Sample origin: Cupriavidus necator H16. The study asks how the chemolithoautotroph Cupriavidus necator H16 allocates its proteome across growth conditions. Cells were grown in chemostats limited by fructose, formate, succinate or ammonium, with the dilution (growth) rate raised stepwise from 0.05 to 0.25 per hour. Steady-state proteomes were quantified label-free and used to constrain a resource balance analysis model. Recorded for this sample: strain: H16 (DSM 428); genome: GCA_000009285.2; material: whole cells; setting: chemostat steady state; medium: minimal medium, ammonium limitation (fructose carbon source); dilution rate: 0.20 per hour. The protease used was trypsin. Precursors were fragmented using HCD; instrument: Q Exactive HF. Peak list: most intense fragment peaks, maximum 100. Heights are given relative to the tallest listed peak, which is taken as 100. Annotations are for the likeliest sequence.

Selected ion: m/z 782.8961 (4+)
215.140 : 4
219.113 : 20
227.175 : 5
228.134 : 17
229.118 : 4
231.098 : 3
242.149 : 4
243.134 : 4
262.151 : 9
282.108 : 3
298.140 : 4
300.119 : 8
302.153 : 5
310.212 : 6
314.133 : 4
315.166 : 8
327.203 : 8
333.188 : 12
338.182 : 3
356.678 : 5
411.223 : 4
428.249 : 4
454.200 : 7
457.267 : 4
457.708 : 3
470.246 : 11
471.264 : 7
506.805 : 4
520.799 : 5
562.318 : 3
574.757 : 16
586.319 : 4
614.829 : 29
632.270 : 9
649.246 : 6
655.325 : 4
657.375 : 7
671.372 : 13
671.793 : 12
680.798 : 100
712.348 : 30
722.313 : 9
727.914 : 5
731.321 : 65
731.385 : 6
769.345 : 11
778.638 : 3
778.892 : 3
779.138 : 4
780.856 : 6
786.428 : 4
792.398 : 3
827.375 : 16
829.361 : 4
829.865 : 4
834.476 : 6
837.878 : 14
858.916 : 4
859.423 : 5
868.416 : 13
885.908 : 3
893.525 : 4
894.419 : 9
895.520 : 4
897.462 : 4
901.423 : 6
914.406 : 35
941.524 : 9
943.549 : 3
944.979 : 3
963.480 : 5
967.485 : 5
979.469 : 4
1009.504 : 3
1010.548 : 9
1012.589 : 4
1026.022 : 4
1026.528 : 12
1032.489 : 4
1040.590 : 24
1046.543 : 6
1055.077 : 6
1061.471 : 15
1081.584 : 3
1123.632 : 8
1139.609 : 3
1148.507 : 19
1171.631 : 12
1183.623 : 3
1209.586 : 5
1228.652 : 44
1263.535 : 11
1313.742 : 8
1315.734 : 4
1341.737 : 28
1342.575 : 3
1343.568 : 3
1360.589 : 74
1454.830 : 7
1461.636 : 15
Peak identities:
- 219.113: b2
- 227.175: int. IL
- 228.134: int. LN
- 229.118: int. LD
- 262.151: y2
- 282.108: int. PDS-18
- 300.119: int. PDS
- 302.153: int. MGI
- 310.212: int. PLV
- 314.133: int. TPD
- 315.166: int. NVT
- 327.203: int. LNV
- 333.188: y3
- 356.678: y7^2
- 428.249: int. LNVT
- 454.200: y13^3
- 457.708: y9^2
- 470.246: y4
- 471.264: b8^2
- 520.799: b9^2
- 574.757: y11^2
- 586.319: b10^2
- 614.829: b11^2
- 632.270: y12^2
- 649.246: int. PDSFSD
- 655.325: y6
- 671.372: b12^2
- 671.793: y13-18^2
- 680.798: y13^2
- 712.348: y7
- 722.313: y14-18^2
- 727.914: b13^2
- 731.321: y14^2
- 731.385: b6
- 778.638: p-17^4
- 778.892: p-17^4 iso1
- 779.138: p-17^4 iso2
- 780.856: y15^2
- 827.375: y8
- 829.361: y16-17^2
- 829.865: y16-17^2 iso1
- 834.476: b15^2
- 837.878: y16^2
- 885.908: y17-17^2
- 894.419: y17^2
- 914.406: y9
- 941.524: b8
- 979.469: y19^2
- 1012.589: a9
- 1040.590: b9
- 1061.471: y10
- 1148.507: y11
- 1171.631: b10
- 1228.652: b11
- 1263.535: y12
- 1313.742: a12
- 1341.737: b12
- 1342.575: y13-18
- 1343.568: y13-17
- 1360.589: y13
- 1454.830: b13
- 1461.636: y14
Interpretation: FALDQRPLVMGILNVTPDSFSDGGQHASR
Confidence in the match: 99%
Chemical formula: C136H214N40O43S | Precursor error: +1.4 ppm | Matched intensity: 82% | Cleavages seen: 21 of 28 | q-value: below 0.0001 | Precursor neutral mass: 3127.555 Da